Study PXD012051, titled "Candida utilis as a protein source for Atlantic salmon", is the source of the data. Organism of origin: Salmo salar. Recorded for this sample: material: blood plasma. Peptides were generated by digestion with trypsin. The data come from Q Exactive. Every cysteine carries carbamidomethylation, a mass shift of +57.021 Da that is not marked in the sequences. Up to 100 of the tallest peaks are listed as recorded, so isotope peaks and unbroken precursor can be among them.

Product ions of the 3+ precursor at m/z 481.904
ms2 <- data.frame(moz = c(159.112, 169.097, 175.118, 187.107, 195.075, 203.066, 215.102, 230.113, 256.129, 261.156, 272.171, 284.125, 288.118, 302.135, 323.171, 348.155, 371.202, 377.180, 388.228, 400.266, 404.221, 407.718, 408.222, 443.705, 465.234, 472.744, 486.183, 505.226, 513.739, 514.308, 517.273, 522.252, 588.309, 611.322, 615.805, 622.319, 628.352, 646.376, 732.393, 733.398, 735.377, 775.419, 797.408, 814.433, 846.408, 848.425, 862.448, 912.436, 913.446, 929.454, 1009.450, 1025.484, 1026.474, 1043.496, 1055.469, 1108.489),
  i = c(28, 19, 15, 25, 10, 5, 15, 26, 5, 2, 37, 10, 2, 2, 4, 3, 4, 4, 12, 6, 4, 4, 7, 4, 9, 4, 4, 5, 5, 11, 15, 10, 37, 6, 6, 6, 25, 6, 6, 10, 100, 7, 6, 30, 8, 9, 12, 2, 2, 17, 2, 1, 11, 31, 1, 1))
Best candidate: VDSVNDWNNKPR, 0.99
Chemical formula: C61H94N20O21
Share of listed intensity explained: 43%
Bonds covered: 10 of 11
Order not shown by the fragments: V1-D2
Fragment annotation: 175.118 (y1), 272.171 (y2), 400.266 (y3), 514.308 (y4), 628.352 (y5), 814.433 (y6), 407.718 (y6^2), 929.454 (y7), 465.234 (y7^2), 1043.496 (y8), 522.252 (y8^2), 215.102 (b2), 302.135 (b3), 611.322 (y5-17), 797.408 (y6-17), 912.436 (y7-17), 1025.484 (y8-18), 1026.474 (y8-17), 513.739 (y8-17^2), 284.125 (b3-18), 187.107 (a2), 203.066 (internal DS), 913.446 (y7-17 13C)
Likely also present: TQFAEVNR (2+, m/z 482.74): 230.113 (b2), 377.180 (b3), 388.228 (y3), 517.273 (y4), 588.309 (y5), 735.377 (y6)